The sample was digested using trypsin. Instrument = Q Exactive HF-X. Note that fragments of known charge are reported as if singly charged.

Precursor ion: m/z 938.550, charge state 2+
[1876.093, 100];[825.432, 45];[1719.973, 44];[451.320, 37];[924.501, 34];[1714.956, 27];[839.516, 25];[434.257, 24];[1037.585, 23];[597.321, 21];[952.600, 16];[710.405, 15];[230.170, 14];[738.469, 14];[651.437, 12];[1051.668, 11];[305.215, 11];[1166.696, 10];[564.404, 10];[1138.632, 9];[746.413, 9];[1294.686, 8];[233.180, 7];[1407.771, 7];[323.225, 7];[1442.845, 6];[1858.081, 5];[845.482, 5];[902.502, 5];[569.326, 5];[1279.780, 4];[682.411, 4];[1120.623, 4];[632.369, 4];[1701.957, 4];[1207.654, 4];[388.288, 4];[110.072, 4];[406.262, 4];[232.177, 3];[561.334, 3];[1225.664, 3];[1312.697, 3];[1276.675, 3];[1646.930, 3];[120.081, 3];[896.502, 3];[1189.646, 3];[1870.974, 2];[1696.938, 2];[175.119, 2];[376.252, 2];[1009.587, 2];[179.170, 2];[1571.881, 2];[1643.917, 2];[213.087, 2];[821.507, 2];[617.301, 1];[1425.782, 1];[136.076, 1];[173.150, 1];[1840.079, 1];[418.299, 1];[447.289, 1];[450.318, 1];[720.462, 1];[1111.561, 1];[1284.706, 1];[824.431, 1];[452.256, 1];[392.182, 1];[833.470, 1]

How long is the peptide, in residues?
Length: 11 residues.

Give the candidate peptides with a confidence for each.
  [+304.2071]-EYIDVITSSIK[+304.2071] (confident)

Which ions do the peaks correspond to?
136.08 (imm Y), 305.22 (cleaved tag), 392.18 (internal YID), 406.26 (a1), 434.26 (b1), 451.32 (y1), 564.40 (y2), 569.33 (a2), 597.32 (b2), 651.44 (y3), 682.41 (a3), 710.41 (b3), 720.46 (y4-H2O), 738.47 (y4), 821.51 (y5-H2O), 825.43 (b4), 839.52 (y5), 896.50 (a5), 924.50 (b5), 952.60 (y6), 1009.59 (a6), 1037.59 (b6), 1051.67 (y7), 1120.62 (b7-H2O), 1138.63 (b7), 1166.70 (y8), 1207.65 (b8-H2O), 1225.66 (b8), 1279.78 (y9), 1284.71 (a9), 1294.69 (b9-H2O), 1312.70 (b9), 1407.77 (b10-H2O), 1425.78 (b10), 1442.85 (y10), 1876.09 (p)

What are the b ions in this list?
b1, b2, b3, b4, b5, b6, b7, b8, b9 and b10.

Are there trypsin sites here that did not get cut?
No.